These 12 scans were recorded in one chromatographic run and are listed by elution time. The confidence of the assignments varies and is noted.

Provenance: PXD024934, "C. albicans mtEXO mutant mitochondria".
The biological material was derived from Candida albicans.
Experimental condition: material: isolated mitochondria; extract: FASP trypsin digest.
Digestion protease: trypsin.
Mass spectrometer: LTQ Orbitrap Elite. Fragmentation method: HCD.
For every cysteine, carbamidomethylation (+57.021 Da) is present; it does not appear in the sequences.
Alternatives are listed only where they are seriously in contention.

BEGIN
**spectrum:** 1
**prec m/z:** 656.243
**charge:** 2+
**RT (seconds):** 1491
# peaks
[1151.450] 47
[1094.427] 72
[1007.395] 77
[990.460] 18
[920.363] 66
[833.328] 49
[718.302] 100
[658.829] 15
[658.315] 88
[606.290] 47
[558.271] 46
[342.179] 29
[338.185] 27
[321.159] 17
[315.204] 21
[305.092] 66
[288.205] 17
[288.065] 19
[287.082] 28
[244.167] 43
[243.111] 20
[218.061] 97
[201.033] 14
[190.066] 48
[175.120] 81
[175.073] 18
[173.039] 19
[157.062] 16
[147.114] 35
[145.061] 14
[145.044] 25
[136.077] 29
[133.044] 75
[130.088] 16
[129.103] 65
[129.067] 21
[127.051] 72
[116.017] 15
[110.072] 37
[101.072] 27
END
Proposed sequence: CGSSSDCGYYR
Confidence in the match: near certain
Mods: only the fixed ones
Theoretical neutral mass: 1310.4656 Da
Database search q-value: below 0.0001
Stretches of unproven order: G8-Y9
Peak annotations:
- y(1), 175.120
- y(2), 338.185
- y(4), 558.271
- y(5), 718.302
- y(6), 833.328
- y(7), 920.363
- y(8), 1007.395
- y(9), 1094.427
- y(10), 1151.450
- b(2), 218.061
- b(3), 305.092
- y(2)-17, 321.159
- b(3)-18, 287.082
- a(1), 133.044
- a(2), 190.066
- int GS-18, 127.051
- int GS, 145.061
- int SS-18, 157.062
- int SS, 175.073
- imm Y, 136.077

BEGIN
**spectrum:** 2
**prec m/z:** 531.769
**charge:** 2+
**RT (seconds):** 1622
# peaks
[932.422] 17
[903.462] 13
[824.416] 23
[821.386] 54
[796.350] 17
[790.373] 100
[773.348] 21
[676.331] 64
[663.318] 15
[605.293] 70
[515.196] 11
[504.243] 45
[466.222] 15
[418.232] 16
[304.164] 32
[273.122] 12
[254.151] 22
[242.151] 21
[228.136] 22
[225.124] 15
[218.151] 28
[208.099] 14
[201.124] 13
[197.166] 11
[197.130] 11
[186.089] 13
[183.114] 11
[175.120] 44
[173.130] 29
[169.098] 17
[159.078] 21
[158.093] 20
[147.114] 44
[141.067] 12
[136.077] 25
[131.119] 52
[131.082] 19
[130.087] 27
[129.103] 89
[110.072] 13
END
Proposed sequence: LQGTNMAEAK
Confidence in the match: very likely
Mods: none
Theoretical neutral mass: 1061.5175 Da
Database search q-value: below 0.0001
Stretches of unproven order: L1-Q2, G3-T4, N5-M6, A7-E8
Peak annotations:
- y(1), 147.114
- y(2), 218.151
- y(4), 418.232
- y(6), 663.318
- y(8), 821.386
- b(2), 242.151
- y(1)-18, 129.103
- y(1)-17, 130.087
- y(2)-17, 201.124
- y(9)-17, 932.422
- y(9)-18^2+, 466.222
- b(2)-17, 225.124
- int GTN, 273.122
Likely also present: ASLNATAEER, 2+, precursor 531.27. Ions: b(2) 159.078, y(1) 175.120, y(2) 304.164, y(4) 504.243, y(5) 605.293, y(6) 676.331, y(7) 790.373, y(8) 903.462

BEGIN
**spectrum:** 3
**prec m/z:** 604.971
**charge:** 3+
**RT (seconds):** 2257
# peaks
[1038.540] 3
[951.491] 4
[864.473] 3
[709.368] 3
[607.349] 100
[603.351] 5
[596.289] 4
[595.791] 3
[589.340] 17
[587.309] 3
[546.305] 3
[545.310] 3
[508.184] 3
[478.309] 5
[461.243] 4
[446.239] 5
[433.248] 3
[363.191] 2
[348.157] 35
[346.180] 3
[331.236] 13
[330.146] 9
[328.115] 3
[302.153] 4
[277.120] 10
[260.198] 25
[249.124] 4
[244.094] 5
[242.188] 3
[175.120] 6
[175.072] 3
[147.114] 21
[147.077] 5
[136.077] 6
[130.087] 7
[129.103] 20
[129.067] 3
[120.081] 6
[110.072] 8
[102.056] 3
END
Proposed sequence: (-17.03)-QGSHDVHGSPLKPDDIK
Confidence in the match: very likely
Mods: cyclisation to pyroglutamate on the N-terminus
Theoretical neutral mass: 1811.8802 Da
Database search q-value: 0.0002
Stretches of unproven order: Q1-D5, V6-K12, P13-D15
Peak annotations:
- y(1), 147.114
- y(2), 260.198
- y(5), 587.309
- b(5), 508.184
- y(1)-18, 129.103
- y(1)-17, 130.087
- y(2)-18, 242.188
- imm H, 110.072

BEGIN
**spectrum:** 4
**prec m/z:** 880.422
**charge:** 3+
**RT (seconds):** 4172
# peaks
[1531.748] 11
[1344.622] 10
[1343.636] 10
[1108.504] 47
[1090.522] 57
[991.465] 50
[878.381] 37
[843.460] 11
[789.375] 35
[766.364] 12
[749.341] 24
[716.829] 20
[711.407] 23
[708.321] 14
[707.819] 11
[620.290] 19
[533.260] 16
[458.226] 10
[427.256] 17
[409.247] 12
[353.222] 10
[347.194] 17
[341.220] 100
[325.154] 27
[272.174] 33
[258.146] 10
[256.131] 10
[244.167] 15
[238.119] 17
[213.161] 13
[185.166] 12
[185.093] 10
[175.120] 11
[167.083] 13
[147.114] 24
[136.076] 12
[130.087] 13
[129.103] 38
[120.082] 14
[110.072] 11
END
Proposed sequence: KIESCGTSSGTPSASVVIEESGEAEK
Confidence in the match: very likely
Mods: only the fixed ones
Theoretical neutral mass: 2638.2280 Da
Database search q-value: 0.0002
Stretches of unproven order: K1-T11, P12-V16, G22-E23, A24-E25
Peak annotations:
- y(1), 147.114
- y(3), 347.194
- y(5), 533.260
- y(6), 620.290
- y(7), 749.341
- y(8), 878.381
- y(9), 991.465
- y(10), 1090.522
- y(15), 1531.748
- b(11), 1108.504
- y(1)-18, 129.103
- y(1)-17, 130.087
- y(2)-18, 258.146
- y(4)-18, 458.226
- b(3)-18, 353.222
- b(15)-18^2+, 716.829
- b(16)-18^2+, 766.364
- int PS-18, 167.083
- int PS, 185.093
- int VI-28, 185.166
- int VI, 213.161
- int GTP-18, 238.119
- int GTP, 256.131

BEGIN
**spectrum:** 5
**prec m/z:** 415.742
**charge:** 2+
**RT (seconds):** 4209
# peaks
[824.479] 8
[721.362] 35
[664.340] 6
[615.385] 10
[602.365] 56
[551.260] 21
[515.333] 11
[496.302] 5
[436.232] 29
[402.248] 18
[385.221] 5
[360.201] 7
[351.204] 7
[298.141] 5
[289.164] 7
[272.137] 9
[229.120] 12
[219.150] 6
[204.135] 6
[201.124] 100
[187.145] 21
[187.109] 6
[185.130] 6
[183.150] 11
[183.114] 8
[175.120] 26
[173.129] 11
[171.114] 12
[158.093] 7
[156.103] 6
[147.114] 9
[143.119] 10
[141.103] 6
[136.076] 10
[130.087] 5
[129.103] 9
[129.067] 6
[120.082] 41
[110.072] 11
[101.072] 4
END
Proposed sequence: DLSLLNR
Confidence in the match: near certain
Mods: none
Theoretical neutral mass: 829.4658 Da
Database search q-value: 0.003
Stretches of unproven order: D1-L2
Peak annotations:
- y(1), 175.120
- y(2), 289.164
- y(3), 402.248
- y(4), 515.333
- y(5), 602.365
- b(2), 229.120
- y(1)-17, 158.093
- y(2)-17, 272.137
- y(3)-17, 385.221
- b(3)-18, 298.141
- a(2), 201.124

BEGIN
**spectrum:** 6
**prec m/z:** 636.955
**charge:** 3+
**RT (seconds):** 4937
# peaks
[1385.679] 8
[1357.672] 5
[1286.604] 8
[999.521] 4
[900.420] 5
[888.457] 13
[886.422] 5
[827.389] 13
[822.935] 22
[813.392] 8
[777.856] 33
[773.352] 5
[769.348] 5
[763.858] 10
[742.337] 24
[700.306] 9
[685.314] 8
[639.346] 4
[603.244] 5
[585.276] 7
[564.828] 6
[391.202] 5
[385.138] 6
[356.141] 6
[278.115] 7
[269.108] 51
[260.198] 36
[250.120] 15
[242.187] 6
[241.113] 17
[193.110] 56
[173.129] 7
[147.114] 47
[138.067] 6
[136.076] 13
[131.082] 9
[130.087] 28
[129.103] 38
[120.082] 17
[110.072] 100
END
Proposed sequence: SAPDGDFAFTSLDSGEHR
Confidence in the match: toss-up
Peak annotations:
- y(5), 585.276
- y(6), 700.306
- y(7), 813.392
- y(8), 900.420
- y(4)-17^2+, 241.113
- a(2), 131.082
- int PDGD, 385.138
- int PDGDFA, 603.244
- imm H, 110.072
- imm F, 120.082

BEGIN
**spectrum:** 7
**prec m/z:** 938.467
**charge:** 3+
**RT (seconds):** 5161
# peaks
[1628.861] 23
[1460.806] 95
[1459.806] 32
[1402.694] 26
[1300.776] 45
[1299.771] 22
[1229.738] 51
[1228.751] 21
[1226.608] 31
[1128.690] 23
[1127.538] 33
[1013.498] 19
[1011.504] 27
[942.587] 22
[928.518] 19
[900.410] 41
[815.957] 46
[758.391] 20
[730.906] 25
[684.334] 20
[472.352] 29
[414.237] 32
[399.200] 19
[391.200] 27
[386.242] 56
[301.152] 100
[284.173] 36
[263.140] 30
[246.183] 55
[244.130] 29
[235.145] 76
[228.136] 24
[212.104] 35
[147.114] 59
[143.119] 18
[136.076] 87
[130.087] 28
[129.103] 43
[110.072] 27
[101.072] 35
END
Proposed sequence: YVQSSINPNINSGNVVNLSEGEVDHK
Confidence in the match: very likely
Mods: none
Theoretical neutral mass: 2812.3628 Da
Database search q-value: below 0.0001
Stretches of unproven order: Y1-V2, S4-N7, P8-V15, S19-E20, G21-V23
Peak annotations:
- y(1), 147.114
- y(2), 284.173
- y(3), 399.200
- y(6), 684.334
- y(8), 900.410
- y(9), 1013.498
- y(10), 1127.538
- y(11), 1226.608
- y(19)^2+, 1011.504
- b(2), 263.140
- b(3), 391.200
- y(1)-18, 129.103
- y(1)-17, 130.087
- a(2), 235.145
- imm Q, 101.072
- imm H, 110.072
- imm Y, 136.076
Likely also present: SGVGICATSVTRPDLLVK, 2+, precursor 937.02. Ions: b(3) 244.130, y(2) 246.183, b(4) 301.152, b(5) 414.237, y(4) 472.352, y(12) 1299.771, y(13) 1459.806

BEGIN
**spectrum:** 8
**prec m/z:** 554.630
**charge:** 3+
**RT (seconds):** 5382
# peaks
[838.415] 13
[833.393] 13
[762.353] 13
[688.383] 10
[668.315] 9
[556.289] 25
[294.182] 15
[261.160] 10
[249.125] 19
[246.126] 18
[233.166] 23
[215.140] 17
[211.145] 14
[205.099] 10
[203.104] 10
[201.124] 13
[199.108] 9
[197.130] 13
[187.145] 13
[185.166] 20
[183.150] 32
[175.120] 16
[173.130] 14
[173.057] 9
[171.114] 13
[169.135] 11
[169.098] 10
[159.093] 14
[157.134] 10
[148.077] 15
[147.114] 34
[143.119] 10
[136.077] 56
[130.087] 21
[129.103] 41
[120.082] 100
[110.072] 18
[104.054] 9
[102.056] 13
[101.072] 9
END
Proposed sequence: LVPLGFTTASEFHSR
Confidence in the match: toss-up
Peak annotations:
- y(1), 175.120
- y(6), 762.353
- y(7), 833.393
- y(12)-17^2+, 668.315
- a(2), 185.166
- imm E, 102.056
- imm H, 110.072
- imm F, 120.082

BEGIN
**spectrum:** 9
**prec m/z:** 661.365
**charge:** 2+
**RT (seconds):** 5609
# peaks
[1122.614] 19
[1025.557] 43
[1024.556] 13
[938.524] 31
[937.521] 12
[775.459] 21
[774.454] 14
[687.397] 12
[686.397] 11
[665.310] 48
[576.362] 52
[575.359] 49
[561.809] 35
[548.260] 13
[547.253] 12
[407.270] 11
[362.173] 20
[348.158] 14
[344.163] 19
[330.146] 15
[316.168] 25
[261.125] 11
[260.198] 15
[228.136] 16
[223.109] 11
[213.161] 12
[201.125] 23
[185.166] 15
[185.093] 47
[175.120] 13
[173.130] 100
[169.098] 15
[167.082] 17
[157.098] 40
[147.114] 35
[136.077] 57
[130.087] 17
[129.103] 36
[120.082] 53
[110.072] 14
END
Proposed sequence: SLPSYAQPAFLK
Confidence in the match: near certain
Mods: none
Theoretical neutral mass: 1320.7078 Da
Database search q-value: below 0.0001
Stretches of unproven order: S1-L2, A6-Q7, P8-A9
Peak annotations:
- y(1), 147.114
- y(2), 260.198
- y(3), 407.270
- y(5), 575.359
- y(7), 774.454
- y(8), 937.521
- y(9), 1024.556
- b(2), 201.125
- y(1)-18, 129.103
- y(1)-17, 130.087
- y(6)-17, 686.397
- a(2), 173.130
- int PAF, 316.168
- int PSY-18, 330.146
- int PSY, 348.158
- int PSYAQ, 547.253
- imm F, 120.082
- imm Y, 136.077

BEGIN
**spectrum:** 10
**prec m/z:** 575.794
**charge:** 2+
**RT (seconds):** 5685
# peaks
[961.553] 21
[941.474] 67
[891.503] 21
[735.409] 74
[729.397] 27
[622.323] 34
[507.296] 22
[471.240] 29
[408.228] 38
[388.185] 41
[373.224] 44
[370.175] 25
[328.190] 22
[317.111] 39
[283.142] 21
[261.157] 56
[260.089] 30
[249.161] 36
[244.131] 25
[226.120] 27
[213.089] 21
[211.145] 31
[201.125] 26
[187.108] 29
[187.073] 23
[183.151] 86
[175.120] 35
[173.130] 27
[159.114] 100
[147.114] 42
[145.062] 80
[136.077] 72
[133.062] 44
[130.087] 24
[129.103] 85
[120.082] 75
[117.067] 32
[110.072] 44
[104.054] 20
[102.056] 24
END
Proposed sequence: SGDGVLDVFNK
Confidence in the match: near certain
Mods: none
Theoretical neutral mass: 1149.5666 Da
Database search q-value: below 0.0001
Stretches of unproven order: S1-G2
Peak annotations:
- y(1), 147.114
- y(2), 261.157
- y(3), 408.228
- y(4), 507.296
- y(5), 622.323
- y(6), 735.409
- y(8), 891.503
- b(2), 145.062
- b(3), 260.089
- b(4), 317.111
- y(1)-18, 129.103
- y(1)-17, 130.087
- y(2)-17, 244.131
- a(2), 117.067
- int VLD, 328.190
- imm F, 120.082

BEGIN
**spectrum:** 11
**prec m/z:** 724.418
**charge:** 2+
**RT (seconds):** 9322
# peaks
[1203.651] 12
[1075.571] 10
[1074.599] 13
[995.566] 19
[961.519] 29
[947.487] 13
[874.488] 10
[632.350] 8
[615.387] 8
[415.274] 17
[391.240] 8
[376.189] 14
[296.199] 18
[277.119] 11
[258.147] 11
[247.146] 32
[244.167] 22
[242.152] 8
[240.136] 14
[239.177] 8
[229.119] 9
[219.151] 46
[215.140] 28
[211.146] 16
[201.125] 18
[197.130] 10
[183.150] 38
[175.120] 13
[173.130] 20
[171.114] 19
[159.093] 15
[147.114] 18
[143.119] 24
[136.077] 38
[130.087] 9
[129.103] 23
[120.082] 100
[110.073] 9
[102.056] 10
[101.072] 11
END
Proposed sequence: EIPISLMQLIYK
Confidence in the match: toss-up
Peak annotations:
- y(1), 147.114
- y(8), 995.566
- y(1)-18, 129.103
- y(1)-17, 130.087
- a(1), 102.056
- a(2), 215.140
- imm Q, 101.072
- imm Y, 136.077
Likely also present: VFEISCVLDVIR, 2+, precursor 725.40. Ions: y(1) 175.120, b(2) 247.146, b(3) 376.189, y(5) 615.387, y(8) 961.519, y(9) 1074.599

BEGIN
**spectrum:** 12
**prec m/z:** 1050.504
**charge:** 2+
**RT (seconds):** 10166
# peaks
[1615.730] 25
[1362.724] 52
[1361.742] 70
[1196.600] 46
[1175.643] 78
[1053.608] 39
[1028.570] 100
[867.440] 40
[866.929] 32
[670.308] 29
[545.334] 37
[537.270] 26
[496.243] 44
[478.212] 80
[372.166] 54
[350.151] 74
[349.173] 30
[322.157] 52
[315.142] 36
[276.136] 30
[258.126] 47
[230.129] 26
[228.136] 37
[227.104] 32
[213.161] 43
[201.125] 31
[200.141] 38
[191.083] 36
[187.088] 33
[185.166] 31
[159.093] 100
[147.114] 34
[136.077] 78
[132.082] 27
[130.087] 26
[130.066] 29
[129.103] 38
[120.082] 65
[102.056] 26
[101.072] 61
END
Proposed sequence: AWNISDDLGQIEYVFSDK
Confidence in the match: very likely
Mods: none
Theoretical neutral mass: 2098.9848 Da
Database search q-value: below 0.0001
Stretches of unproven order: A1-W2, S5-V14, S16-D17
Peak annotations:
- y(1), 147.114
- y(3), 349.173
- y(4), 496.243
- y(14), 1615.730
- b(2), 258.126
- b(3), 372.166
- y(1)-18, 129.103
- y(1)-17, 130.087
- a(2), 230.129
- imm Q, 101.072
- imm E, 102.056
- imm F, 120.082
- imm Y, 136.077
- imm W, 159.093
Likely also present: YWQFISVFPGESIGEIVK, 2+, precursor 1050.05. Ions: b(2) 350.151, b(3) 478.212, y(5) 545.334, y(10) 1028.570, y(11) 1175.643, y(13) 1361.742